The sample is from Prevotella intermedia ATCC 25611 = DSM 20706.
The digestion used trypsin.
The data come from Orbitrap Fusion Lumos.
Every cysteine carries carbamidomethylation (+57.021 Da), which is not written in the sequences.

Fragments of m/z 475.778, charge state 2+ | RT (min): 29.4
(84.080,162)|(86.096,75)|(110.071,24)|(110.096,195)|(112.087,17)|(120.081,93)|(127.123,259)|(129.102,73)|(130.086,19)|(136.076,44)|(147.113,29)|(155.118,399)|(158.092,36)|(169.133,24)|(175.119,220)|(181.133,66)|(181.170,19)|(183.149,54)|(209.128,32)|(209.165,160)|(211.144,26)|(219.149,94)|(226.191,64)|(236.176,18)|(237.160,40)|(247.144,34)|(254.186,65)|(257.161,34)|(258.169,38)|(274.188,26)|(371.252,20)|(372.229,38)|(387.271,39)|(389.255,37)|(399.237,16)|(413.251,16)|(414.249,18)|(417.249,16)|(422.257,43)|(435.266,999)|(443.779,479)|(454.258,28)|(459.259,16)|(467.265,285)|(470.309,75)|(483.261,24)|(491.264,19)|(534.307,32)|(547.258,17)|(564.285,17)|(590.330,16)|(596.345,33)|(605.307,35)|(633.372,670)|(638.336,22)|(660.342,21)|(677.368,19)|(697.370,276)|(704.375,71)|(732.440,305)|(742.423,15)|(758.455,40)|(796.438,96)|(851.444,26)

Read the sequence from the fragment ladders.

A neutral mass of 949.541 Da follows from the precursor at m/z 475.778 with charge 2+.

y ions: C-terminus first, starting mass water plus a proton (19.018):
y1 175.119: +156.101 = R
y2 274.188: +99.069 = V
y3 387.271: +113.083 = L/I
y4 534.307: +147.036 = M(+15.99)
y5 697.370: +163.063 = Y
y6 796.438: +99.068 = V
Spacing between the final y ion and MH+: 154.11 = K with the terminal +26.02

b ladder, starting at 1.007 for a proton, read from the N-terminus:
b1 155.118: +154.111 = K with the terminal +26.02
b2 254.186: +99.068 = V
b3 417.249: +163.063 = Y
b4 564.285: +147.036 = M(+15.99)
b5 677.368: +113.083 = L/I
Remainder from the last b ion to MH+ minus water: 255.17 = a gap consistent with R + V

Answer: the peptide is (+26.02)-KVYM(+15.99)IVR, with calculated mass 949.542 Da. Telling L from I takes more than these masses.

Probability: 90%
Identified fragments:
| m/z | ion |
|---|---|
| 633.372 | y5-CH4SO |
| 443.779 | parent-CH4SO++ |
| 155.118 | b1 |
| 732.440 | y6-CH4SO |
| 467.265 | parent-NH3++ |
| 697.370 | y5 |
| 127.123 | a1 |
| 175.119 | y1 |
| 84.080 | imm K-NH3 |
| 796.438 | y6 |
| 86.096 | imm L/I |
| 470.309 | y4-CH4SO |
| 254.186 | b2 |
| 226.191 | a2 |
| 136.076 | imm Y |
| 237.160 | b2-NH3 |
| 387.271 | y3 |
| 389.255 | a3 |
| 158.092 | y1-NH3 |
| 257.161 | y2-NH3 |
| 534.307 | y4 |
| 274.188 | y2 |
| 660.342 | b5-NH3 |
| 677.368 | b5 |
| 236.176 | b2-H2O |
| 547.258 | b4-NH3 |
| 564.285 | b4 |
| 112.087 | imm R-NH3 |
| 417.249 | b3 |
| 399.237 | b3-H2O |